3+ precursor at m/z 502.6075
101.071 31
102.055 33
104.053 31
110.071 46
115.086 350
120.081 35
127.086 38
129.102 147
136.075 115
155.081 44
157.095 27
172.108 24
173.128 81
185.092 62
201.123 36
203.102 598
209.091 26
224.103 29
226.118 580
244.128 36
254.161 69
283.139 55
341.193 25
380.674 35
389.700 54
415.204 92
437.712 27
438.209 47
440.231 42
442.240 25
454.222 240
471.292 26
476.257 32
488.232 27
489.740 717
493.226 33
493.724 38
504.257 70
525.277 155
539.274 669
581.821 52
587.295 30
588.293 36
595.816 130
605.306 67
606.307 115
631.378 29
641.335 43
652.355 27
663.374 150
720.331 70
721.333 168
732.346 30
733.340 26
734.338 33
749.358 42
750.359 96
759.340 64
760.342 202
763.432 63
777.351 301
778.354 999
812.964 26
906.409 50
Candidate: RAVDAQHEAVILPS (prob. 99%)
Calculated monoisotopic mass: 1504.7998 Da
Matched intensity: 35%
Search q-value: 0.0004
Measured neutral mass: 1504.801 Da
Order not shown by the fragments: R1-D4, A5-Q6, P13-S14
Matched peaks: Imm-Q at 101.07; Imm-E at 102.06; Imm-H at 110.07; y2-18 at 185.09; y2 at 203.10; b7^2+ at 389.70; b4 at 442.24; b8^2+ at 454.22; b9^2+ at 489.74; b10^2+ at 539.27; b11^2+ at 595.82; b6 at 641.34; b12^2+ at 652.36

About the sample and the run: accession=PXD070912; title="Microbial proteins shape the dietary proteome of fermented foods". Sample conditions: material: tempeh; extract: SDS lysate, S-Trap tryptic peptides. Digestion enzyme: trypsin. The spectra come from Orbitrap Exploris 480, and fragmentation was by HCD.